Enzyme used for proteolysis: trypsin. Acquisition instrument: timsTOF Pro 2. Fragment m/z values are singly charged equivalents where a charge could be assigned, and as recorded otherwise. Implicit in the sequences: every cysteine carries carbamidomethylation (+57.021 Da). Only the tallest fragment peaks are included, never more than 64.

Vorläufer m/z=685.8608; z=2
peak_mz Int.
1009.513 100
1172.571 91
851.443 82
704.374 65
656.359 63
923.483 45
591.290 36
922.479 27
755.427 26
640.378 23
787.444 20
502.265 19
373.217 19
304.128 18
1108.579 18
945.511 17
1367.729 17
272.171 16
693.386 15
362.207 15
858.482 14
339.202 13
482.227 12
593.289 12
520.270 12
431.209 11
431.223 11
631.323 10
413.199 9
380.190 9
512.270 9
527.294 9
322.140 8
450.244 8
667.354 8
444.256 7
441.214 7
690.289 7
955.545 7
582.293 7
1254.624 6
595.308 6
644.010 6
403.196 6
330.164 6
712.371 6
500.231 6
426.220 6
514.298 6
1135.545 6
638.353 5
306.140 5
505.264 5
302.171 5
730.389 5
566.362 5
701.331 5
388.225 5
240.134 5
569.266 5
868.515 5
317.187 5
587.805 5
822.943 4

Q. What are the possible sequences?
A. VVYSAFLM[+15.9949]ATPR, very strong, 99%

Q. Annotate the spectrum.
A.
- y2, 272.171
- YSA-H2O internal, 304.128
- YSA internal, 322.140
- b3, 362.207
- y3, 373.217
- y7++, 426.220
- b4-H2O, 431.223
- y4, 444.256
- b5-H2O, 502.265
- y9++, 505.264
- b5, 520.270
- y5-CH4SO, 527.294
- y5, 591.290
- y6-CH4SO, 640.378
- y6, 704.374
- y7-CH4SO, 787.444
- y7, 851.443
- y8-CH4SO, 858.482
- y8, 922.479
- y9-CH4SO, 945.511
- y9, 1009.513
- y10-CH4SO, 1108.579
- y10, 1172.571
- y11-NH3, 1254.624

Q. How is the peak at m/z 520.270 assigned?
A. It is b5 at m/z 520.270: the first 5 residues (VVYSA), charge 1+.

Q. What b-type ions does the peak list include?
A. b3 and b5.